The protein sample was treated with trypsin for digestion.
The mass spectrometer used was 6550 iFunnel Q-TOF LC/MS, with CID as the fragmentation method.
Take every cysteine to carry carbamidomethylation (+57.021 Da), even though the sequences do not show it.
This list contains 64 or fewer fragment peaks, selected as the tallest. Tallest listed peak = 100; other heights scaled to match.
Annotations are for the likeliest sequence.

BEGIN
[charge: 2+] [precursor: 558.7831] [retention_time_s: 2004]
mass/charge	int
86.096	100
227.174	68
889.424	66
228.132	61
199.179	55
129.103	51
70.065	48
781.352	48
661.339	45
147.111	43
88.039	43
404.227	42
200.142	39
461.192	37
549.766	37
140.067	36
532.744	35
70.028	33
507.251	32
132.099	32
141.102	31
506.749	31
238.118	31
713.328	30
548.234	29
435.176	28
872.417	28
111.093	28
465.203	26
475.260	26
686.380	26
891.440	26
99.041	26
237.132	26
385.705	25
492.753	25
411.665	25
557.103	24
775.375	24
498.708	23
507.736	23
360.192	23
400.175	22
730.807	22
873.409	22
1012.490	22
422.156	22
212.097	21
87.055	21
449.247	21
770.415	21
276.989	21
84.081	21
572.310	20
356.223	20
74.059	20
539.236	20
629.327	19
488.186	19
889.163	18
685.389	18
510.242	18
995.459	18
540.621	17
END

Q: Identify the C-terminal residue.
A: Arginine, R.

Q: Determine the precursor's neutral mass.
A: From (m/z − 1.00728) × 2 we get 1115.552 Da.

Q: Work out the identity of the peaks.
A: 86.096: Imm-L/I, 889.424: y7, 228.132: b2, 661.339: y5, 404.227: y3, 200.142: a2, 549.766: p-H2O^2, 713.328: b6, 872.417: y7-NH3, 475.260: y4, 492.753: y8-H2O^2, 775.375: y6, 87.055: a1, 74.059: Imm-T

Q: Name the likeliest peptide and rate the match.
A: NLNNWATQR (99%)

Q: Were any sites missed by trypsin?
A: Zero.

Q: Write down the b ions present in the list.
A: b2 and b6.

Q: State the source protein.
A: Activator of Hsp90 ATPase AHSA1-like N-terminal domain-containing protein (L484_020747, W9QUG2, Morus notabilis), residues 86 to 94.